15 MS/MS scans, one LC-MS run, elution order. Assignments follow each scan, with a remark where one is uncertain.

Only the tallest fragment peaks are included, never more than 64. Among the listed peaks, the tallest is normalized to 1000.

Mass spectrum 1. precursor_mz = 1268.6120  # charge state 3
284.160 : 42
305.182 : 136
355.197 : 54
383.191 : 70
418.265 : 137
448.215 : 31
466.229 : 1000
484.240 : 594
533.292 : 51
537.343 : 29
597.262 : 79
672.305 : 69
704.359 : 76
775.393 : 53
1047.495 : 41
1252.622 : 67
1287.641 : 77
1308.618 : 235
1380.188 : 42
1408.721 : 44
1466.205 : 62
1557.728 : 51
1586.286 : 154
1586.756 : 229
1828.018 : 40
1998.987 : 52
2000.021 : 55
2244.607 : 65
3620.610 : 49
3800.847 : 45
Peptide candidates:
- QASVTM[Oxidation]GPSGNGGAAGAFLDAALAQHVFNSANAGNDLSAK, 60%
Assigned peaks: 305.18 (y3+), 418.27 (y4+), 533.29 (y5+), 704.36 (y7+), 775.39 (y8+), 1047.50 (y11+), 1308.62 (y13+), 1998.99 (y20+), 448.22 (internal VFNS)

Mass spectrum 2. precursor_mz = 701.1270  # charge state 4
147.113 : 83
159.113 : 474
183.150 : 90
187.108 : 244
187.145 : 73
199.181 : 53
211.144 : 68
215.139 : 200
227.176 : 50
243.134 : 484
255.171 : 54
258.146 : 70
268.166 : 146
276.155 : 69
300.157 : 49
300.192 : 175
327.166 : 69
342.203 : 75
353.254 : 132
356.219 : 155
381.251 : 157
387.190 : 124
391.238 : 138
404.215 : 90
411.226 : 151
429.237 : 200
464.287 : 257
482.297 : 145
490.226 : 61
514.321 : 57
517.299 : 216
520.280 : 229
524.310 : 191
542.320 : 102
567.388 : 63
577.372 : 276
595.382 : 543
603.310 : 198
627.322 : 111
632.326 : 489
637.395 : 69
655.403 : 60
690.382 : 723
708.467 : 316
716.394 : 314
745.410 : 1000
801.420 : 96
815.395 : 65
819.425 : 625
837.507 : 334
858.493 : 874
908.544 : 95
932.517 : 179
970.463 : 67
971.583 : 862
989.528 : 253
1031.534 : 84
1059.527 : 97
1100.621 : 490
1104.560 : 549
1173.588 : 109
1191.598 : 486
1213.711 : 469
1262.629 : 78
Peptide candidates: not identified
Seems to contain ions of: SHAFAIVDEVDSILIDEAR [z=3] - 490.23 (y4+), 603.31 (y5+), 627.32 (b6+), 716.39 (y6+), 970.46 (b9+), 1031.53 (y9+)

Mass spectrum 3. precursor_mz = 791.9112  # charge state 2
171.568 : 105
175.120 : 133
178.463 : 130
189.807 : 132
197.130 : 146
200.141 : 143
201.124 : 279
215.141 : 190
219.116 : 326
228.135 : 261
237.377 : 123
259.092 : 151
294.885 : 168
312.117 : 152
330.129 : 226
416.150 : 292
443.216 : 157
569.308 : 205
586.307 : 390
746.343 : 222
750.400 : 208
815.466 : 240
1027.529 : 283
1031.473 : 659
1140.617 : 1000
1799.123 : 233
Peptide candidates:
- EEAILFAWEFVTK, 90%
Modifications: none | Error: -0.0 ppm | Intensity explained: 30% | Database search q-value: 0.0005
Assigned peaks: 1027.53 (y8+), 1140.62 (y9+), 259.09 (b2+), 330.13 (b3+), 443.22 (b4+), 312.12 (b3-H2O+)

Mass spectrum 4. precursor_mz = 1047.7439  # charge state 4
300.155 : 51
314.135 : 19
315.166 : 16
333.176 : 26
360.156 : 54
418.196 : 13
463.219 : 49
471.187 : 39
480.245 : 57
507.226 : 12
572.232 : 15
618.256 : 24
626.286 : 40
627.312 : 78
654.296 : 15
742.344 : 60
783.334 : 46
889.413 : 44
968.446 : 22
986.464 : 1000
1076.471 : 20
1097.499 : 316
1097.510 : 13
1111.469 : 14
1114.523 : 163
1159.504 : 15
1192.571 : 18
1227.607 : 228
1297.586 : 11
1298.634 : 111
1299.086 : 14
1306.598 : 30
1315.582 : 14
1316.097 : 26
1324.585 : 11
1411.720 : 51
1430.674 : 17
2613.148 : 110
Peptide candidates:
- AVEYYNQNEAGTLSYHSLSGNTETFLAIQPFDFFEGK, 90%
Modifications: none | Error: +0.7 ppm | Intensity explained: 91% | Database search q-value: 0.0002
Assigned peaks: 333.18 (y3+), 480.25 (y4+), 627.31 (y5+), 742.34 (y6+), 889.41 (y7+), 986.46 (y8+), 1114.52 (y9+), 1227.61 (y10+), 1298.63 (y11+), 1411.72 (y12+), 300.16 (b3+), 463.22 (b4+), 626.29 (b5+), 1111.47 (b9+), 1315.58 (b24++), 315.17 (y3-H2O+), 968.45 (y8-H2O+), 1097.50 (y9-NH3+), 2613.15 (b24-NH3+), 1306.60 (b24-H2O++), 360.16 (internal PFD), 507.23 (internal PFDF), 654.30 (internal PFDFF), 783.33 (internal PFDFFE)

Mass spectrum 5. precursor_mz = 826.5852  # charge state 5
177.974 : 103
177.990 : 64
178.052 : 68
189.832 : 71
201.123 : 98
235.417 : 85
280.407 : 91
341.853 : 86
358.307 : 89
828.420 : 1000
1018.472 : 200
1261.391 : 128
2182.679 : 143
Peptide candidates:
- YHDQFIVDMIQGGAGTSTNMNMNEVIANLALEYM[Oxidation]GHK, 15%
- YHDQFIVDMIQGGAGTSTNM[Oxidation]NMNEVIANLALEYMGHK, 15%
- YHDQFIVDMIQGGAGTSTNMNM[Oxidation]NEVIANLALEYMGHK, 15%
- YHDQFIVDM[Oxidation]IQGGAGTSTNMNMNEVIANLALEYMGHK, 10%
The doubt is over which residue is modified.
Assigned peaks, taking the likeliest candidate: 1018.47 (b8+)

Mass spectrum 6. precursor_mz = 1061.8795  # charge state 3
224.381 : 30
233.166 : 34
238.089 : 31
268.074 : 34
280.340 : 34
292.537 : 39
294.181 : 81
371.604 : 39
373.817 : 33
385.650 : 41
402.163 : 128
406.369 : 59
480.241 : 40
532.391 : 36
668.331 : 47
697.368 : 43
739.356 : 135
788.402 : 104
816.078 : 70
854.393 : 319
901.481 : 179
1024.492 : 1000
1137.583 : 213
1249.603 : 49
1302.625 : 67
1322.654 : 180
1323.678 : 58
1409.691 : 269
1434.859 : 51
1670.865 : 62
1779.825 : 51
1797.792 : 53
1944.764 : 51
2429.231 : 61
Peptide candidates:
- AIGPYSQAIATNDLVFVSGQLGIDATTGEFK, 60%
Assigned peaks: 294.18 (y2+), 480.24 (y4+), 788.40 (b8+), 901.48 (b9+), 1302.63 (b13+)

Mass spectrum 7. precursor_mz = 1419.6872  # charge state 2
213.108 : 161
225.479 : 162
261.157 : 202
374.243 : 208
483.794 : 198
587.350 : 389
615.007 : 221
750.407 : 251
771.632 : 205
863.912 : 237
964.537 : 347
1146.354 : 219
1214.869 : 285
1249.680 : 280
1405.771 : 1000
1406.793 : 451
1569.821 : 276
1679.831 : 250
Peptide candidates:
- VGTMGNLSDM[Oxidation]FTYGVGIDTLYNVINK, 45%
- VGTM[Oxidation]GNLSDMFTYGVGIDTLYNVINK, 45%
The doubt is over which residue is modified.
Assigned peaks, taking the likeliest candidate: 261.16 (y2+), 374.24 (y3+), 587.35 (y5+), 750.41 (y6+), 964.54 (y8+), 1249.68 (y11+), 1405.77 (y13+)

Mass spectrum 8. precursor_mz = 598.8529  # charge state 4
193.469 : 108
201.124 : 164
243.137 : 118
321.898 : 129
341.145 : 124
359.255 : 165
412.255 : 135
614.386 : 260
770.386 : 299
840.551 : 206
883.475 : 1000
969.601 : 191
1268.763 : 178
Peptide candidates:
- MKPQDIGIIQSVLEIIKEPIK, 90%
Modifications: none | Error: +0.6 ppm | Intensity explained: 78% | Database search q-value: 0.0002
Assigned peaks: 614.39 (y5+), 840.55 (y7+), 969.60 (y8+), 1268.76 (y11+), 770.39 (b7+), 883.48 (b8+), 341.15 (internal PQD), 412.26 (internal GIIQ)

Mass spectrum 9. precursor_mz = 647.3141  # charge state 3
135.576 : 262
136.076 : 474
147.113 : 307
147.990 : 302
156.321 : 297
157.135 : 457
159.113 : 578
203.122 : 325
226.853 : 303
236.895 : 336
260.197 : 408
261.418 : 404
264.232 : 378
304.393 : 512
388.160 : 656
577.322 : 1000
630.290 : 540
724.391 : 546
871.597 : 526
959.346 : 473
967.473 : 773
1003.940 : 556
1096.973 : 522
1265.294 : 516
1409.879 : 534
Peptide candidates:
- SHYIELTEENFESTIK, 90%
Modifications: none | Error: -0.3 ppm | Intensity explained: 39% | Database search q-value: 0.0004
Assigned peaks: 147.11 (y1+), 260.20 (y2+), 577.32 (y5+), 724.39 (y6+), 967.47 (y8+), 388.16 (b3+), 630.29 (b5+), 136.08 (immonium Y)

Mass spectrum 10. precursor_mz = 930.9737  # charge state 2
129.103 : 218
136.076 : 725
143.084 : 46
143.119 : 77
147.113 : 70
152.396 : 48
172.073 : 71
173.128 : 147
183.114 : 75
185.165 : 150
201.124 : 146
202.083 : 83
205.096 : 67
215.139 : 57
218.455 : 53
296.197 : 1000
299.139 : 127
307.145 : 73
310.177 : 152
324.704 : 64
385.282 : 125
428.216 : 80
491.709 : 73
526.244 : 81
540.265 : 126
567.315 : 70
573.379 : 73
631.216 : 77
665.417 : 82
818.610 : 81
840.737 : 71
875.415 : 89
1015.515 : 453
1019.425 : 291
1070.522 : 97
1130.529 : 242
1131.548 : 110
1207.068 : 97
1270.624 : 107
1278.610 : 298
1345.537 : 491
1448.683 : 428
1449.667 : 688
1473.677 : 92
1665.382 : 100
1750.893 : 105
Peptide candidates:
- ISLVGNFDGTGFLTEYK, 90%
Modifications: none | Error: +1.2 ppm | Intensity explained: 50% | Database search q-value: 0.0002
Assigned peaks: 147.11 (y1+), 310.18 (y2+), 540.27 (y4+), 1015.52 (y9+), 1130.53 (y10+), 1448.68 (y13+), 201.12 (b2+), 129.10 (y1-H2O+), 183.11 (b2-H2O+), 296.20 (b3-H2O+), 567.32 (b6-NH3+), 173.13 (a2+), 172.07 (internal GN), 205.10 (internal GF), 215.14 (internal LT), 136.08 (immonium Y)

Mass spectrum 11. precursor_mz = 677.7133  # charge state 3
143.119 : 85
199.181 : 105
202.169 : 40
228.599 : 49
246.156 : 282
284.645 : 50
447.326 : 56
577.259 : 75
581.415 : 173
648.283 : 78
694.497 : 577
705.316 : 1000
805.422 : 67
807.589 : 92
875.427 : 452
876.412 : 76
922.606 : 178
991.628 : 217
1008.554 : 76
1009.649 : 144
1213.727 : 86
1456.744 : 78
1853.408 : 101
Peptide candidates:
- RVVILLLDSFGIGASEDAR, 99%
Modifications: none | Error: +1.0 ppm | Intensity explained: 81% | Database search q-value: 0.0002
Assigned peaks: 246.16 (y2+), 577.26 (y5+), 648.28 (y6+), 705.32 (y7+), 875.43 (y9+), 581.42 (b5+), 694.50 (b6+), 807.59 (b7+), 922.61 (b8+), 1009.65 (b9+), 1213.73 (b11+), 991.63 (b9-H2O+)

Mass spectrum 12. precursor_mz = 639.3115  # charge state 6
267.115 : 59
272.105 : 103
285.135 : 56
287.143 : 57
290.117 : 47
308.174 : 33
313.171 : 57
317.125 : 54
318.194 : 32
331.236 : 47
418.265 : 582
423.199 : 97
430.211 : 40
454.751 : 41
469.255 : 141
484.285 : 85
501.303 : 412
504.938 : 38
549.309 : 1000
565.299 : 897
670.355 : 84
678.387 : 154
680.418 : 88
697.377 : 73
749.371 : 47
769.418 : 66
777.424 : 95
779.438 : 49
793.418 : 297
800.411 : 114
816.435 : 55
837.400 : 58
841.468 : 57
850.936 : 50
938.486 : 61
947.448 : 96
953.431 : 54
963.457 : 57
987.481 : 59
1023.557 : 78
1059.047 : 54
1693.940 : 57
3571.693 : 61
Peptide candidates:
- SLMNMALLFHDHVVHFYTLHGLDWC[Carbamidomethyl]DIM[Oxidation]SALK, 60%
Assigned peaks: 331.24 (y3+), 418.27 (y4+), 565.30 (y5+), 678.39 (y6+), 793.42 (y7+), 953.43 (y8+), 3571.69 (b30+), 501.30 (y5-CH4SO+), 308.17 (internal LHG), 423.20 (internal HGLD), 430.21 (internal NMAL)

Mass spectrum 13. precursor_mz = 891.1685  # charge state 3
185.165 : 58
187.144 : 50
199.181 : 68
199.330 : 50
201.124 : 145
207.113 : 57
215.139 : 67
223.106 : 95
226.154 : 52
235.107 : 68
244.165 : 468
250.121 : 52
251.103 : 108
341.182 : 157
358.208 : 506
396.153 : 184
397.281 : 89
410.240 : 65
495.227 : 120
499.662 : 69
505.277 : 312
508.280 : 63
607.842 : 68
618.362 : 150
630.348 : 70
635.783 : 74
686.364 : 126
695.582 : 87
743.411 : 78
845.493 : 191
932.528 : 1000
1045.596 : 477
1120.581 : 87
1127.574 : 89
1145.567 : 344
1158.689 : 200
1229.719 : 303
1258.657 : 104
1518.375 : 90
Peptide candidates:
- YSYYVWLVALIAALLSNLLFNPK, 99%
Modifications: none | Error: +0.4 ppm | Intensity explained: 76% | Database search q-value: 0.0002
Assigned peaks: 244.17 (y2+), 358.21 (y3+), 505.28 (y4+), 618.36 (y5+), 845.49 (y7+), 932.53 (y8+), 1045.60 (y9+), 1158.69 (y10+), 1229.72 (y11+), 251.10 (b2+), 1145.57 (b9+), 1258.66 (b10+), 226.15 (y2-H2O+), 341.18 (y3-NH3+), 396.15 (b3-H2O+), 223.11 (a2+), 201.12 (internal LS), 397.28 (internal LVAL)

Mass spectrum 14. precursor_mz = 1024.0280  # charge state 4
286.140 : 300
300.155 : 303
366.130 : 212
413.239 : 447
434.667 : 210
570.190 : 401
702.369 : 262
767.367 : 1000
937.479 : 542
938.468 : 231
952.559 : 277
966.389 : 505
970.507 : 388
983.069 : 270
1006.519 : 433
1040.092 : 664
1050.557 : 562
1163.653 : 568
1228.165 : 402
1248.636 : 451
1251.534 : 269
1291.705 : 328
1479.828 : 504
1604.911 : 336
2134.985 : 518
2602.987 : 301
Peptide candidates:
- GM[Oxidation]YDSPIDAAVDLYLDFLNVFISILQIIGIFSDRDK, 90%
Modifications: oxidation on M2 | Error: +0.6 ppm | Intensity explained: 50% | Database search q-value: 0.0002
Assigned peaks: 767.37 (y6+), 937.48 (y8+), 1050.56 (y9+), 1163.65 (y10+), 1291.71 (y11+), 1604.91 (y14+), 570.19 (b5+), 966.39 (b9+), 1251.53 (b12+), 286.14 (internal AVD), 300.16 (internal IDA), 366.13 (internal YDS)

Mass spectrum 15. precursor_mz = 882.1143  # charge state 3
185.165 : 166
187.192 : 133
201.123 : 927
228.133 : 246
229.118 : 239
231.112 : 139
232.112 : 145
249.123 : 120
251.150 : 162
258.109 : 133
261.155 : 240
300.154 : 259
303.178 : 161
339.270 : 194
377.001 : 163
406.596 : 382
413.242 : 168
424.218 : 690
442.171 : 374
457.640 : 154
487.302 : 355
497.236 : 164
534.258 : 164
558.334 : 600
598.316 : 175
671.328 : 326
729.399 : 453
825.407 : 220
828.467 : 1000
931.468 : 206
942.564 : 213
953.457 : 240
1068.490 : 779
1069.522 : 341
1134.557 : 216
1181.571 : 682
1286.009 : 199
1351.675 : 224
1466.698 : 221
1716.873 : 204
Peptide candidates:
- EFNSAVFTGLVQGIIDQSQSVYNK, 90%
Modifications: none | Error: +1.1 ppm | Intensity explained: 26% | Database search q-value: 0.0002
Assigned peaks: 261.16 (y2+), 424.22 (y3+), 825.41 (y7+), 953.46 (y8+), 1068.49 (y9+), 1181.57 (y10+), 1351.68 (y12+), 249.12 (a2+)

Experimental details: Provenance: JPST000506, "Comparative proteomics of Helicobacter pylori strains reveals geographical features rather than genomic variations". Experimental condition: organism: Helicobacter pylori. Digestion: trypsin.